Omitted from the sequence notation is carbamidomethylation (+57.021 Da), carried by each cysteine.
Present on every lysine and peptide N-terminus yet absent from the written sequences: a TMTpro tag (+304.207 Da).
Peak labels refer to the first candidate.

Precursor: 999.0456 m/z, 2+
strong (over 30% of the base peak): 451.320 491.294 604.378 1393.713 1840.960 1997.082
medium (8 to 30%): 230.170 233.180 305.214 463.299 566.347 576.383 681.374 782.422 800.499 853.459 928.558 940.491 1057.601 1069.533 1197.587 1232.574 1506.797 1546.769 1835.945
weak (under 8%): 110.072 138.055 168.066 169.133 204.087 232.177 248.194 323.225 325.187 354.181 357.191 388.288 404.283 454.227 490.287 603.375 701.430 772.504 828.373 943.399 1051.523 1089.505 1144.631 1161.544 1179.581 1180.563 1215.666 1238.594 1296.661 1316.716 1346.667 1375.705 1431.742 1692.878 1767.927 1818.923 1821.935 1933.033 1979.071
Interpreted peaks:
  451.320 y1 +K
  566.347 y2 +D
  681.374 y3 +D
  782.422 y4 +T
  853.459 y5 +A
  940.491 y6 +S
  1069.533 y7 +E
  1197.587 y8 +Q
  1296.661 y9 +V
  1393.713 y10 +P
  1506.797 y11 +L
  491.294 b1 +W
  604.378 b2 +L
  701.430 b3 +P
  800.499 b4 +V
  928.558 b5 +Q
  1057.601 b6 +E
  1144.631 b7 +S
  1215.666 b8 +A
  1316.716 b9 +T
  1431.742 b10 +D
  1546.769 b11 +D
  1051.523 y7-H2O
  1179.581 y8-H2O
  1180.563 y8-NH3
  1375.705 y10-H2O
  463.299 a1
  576.383 a2
  772.504 a4
  1997.082 prec
  325.187 internal PVQ
  454.227 internal PVQE
  305.214 intact tag
Ranking:
1. WLPVQESATDDK (secure)
PTMs: only the fixed ones; Elemental formula: C77[13C]14H143N17[15N]4O28; Monoisotopic mass: 1996.0763 Da; Precursor mass error: +0.2 ppm; Explained intensity: 77%; Bonds covered: 11 of 11; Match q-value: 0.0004; Observed mass: 1996.077 Da

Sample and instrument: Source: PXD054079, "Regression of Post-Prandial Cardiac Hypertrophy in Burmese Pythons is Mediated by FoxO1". Biological source: Python bivittatus. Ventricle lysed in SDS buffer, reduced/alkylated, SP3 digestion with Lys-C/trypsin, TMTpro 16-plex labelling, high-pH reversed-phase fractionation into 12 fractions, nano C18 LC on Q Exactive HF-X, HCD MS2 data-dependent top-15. Recorded for this sample: material: heart ventricle tissue; mixed: pooled feeding timepoints (TMT multiplex). The enzyme used for digestion was trypsin. Measurements were performed with Q Exactive HF-X as the instrument. The software merged each recognised isotope cluster into one peak at charge 1.